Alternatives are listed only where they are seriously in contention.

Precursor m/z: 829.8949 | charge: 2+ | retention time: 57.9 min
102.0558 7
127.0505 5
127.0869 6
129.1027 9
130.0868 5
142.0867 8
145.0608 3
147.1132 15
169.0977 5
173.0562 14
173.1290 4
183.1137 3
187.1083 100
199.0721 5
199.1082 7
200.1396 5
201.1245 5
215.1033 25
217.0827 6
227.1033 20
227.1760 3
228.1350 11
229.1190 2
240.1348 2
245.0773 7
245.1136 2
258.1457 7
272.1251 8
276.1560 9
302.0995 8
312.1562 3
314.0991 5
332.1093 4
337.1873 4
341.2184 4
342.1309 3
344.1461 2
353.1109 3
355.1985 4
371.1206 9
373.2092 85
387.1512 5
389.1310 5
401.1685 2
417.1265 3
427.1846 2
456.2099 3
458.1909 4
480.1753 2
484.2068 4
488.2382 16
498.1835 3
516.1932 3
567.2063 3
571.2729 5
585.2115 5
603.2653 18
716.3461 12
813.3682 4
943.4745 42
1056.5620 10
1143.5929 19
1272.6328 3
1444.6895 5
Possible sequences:
#1 DVGDESILNIDDPEK - very high, 99%
Modifications: none; Theoretical neutral mass: 1657.7683 Da; Observed mass: 1657.775 Da; Order taken from the database: D1-V2, L8-N9
Interpreted peaks: 102.0558: imm E; 129.1027: y1-H2O; 130.0868: y1-NH3; 145.0608: internal GD-CO; 147.1132: y1; 173.0562: internal GD; 173.1290: internal SI-CO; 183.1137: internal SI-H2O; 187.1083: a2; 199.0721: internal ES-H2O; 199.1082: internal PE-CO; 200.1396: internal LN-CO; 201.1245: internal SI; 215.1033: b2; 217.0827: internal ES; 227.1033: internal PE; 227.1760: internal IL; 228.1350: internal LN; 229.1190: internal ID; 245.0773: internal DE; 258.1457: y2-H2O; 272.1251: b3; 276.1560: y2; 302.0995: internal GDE; 314.0991: internal DES-H2O; 332.1093: internal DES; 341.2184: internal ILN; 342.1309: internal DPE; 344.1461: internal IDD; 355.1985: y3-H2O; 373.2092: y3; 387.1512: b4; 389.1310: internal GDES; 401.1685: internal VGDE; 458.1909: internal NIDD; 488.2382: y4; 498.1835: b5-H2O; 516.1932: b5; 585.2115: b6-H2O; 603.2653: y5; 716.3461: y6; 813.3682: y7-NH3; 943.4745: y8; 1056.5620: y9; 1143.5929: y10; 1272.6328: y11; 1444.6895: y13

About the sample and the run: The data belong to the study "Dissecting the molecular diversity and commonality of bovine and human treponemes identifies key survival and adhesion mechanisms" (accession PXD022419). Sample conditions: material: cell pellet. Proteins were subjected to digestion with trypsin. These spectra were measured on Q Exactive.